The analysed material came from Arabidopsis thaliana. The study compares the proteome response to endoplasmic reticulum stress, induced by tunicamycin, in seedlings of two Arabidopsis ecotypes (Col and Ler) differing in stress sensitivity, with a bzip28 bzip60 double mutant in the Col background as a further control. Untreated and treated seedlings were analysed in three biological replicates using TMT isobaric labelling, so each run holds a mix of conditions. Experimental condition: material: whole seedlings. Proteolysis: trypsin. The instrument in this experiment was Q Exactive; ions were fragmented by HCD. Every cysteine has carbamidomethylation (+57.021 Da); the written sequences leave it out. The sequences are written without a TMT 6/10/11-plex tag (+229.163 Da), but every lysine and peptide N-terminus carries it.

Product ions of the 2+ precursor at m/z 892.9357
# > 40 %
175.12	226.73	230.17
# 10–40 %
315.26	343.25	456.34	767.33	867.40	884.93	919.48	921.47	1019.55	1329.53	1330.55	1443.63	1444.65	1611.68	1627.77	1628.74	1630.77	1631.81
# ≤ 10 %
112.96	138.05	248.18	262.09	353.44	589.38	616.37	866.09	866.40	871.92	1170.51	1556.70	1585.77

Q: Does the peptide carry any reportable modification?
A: No modifications to list.

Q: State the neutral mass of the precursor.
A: The neutral mass is 1783.857 Da, from (m/z − 1.00728) × 2.

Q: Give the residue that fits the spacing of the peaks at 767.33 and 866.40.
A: The observed gap, 99.07, agrees with the residue mass of valine (V), 99.07.

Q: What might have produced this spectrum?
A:
1) LLCSSEVCTTTER (confidence 99%)

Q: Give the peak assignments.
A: 175.12 (y1 +R); 767.33 (y6); 866.40 (y7 +V); 1329.53 (y11); 343.25 (b1 +L); 456.34 (b2 +L); 616.37 (b3 +C); 919.48 (b6 +SSE); 315.26 (a1); 230.17 (tag ion)

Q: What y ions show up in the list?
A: y1, y6, y7 and y11.